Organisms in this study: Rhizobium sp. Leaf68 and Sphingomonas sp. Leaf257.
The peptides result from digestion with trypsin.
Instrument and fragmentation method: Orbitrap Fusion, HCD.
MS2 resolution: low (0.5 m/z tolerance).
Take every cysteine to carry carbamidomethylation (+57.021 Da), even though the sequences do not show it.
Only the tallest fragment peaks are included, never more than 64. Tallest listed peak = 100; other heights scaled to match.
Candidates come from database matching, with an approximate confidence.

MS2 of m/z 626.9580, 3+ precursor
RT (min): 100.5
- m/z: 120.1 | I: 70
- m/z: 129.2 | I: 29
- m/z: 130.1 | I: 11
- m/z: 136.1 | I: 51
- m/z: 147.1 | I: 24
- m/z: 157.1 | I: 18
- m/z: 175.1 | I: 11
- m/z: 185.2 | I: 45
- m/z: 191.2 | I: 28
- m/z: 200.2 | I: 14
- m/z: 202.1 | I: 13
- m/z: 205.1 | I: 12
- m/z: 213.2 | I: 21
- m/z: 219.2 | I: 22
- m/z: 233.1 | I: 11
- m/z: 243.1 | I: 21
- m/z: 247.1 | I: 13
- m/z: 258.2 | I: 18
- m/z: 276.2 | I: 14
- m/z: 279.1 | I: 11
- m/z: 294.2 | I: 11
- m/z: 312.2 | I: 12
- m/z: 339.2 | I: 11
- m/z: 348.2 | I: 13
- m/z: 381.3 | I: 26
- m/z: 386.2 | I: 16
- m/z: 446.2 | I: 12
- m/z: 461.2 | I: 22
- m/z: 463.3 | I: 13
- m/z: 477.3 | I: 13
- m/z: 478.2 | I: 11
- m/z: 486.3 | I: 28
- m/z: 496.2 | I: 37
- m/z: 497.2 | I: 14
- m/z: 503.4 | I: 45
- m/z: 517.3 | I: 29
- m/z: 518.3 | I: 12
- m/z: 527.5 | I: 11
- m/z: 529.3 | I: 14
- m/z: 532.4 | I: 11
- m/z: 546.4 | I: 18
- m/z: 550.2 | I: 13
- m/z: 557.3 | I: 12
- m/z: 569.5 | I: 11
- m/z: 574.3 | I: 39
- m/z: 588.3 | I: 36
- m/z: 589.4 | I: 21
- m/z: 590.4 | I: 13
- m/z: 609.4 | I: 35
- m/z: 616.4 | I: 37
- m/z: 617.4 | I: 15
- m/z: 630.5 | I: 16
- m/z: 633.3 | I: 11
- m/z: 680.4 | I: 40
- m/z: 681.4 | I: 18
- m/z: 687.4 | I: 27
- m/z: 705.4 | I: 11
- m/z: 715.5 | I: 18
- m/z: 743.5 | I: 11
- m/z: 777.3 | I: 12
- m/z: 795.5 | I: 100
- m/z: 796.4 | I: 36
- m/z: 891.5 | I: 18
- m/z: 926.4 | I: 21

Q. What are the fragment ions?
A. 147.1 y1, 294.2 y2, 381.3 y3, 496.2 y4, 609.4 y5, 680.4 y6, 795.5 y7, 926.4 y8, 219.2 b2, 461.2 b4, 574.3 b5, 477.3 b8^2, 129.2 y1-H2O, 557.3 b5-NH3, 191.2 a2 or y3^2, 120.1 immonium F, 136.1 immonium Y, 497.2 y4 iso1, 681.4 y6 iso1, 796.4 y7 iso1

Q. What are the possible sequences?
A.
1) AFQNIYDTMDAIDSFK (confidence 0.99)

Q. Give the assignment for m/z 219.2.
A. m/z 219.2 is due to b2, that is, the first 2 residues (AF), charge 1+.

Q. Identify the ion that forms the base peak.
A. m/z 795.5 is identified as y7, representing the last 7 residues (DAIDSFK), charge 1+.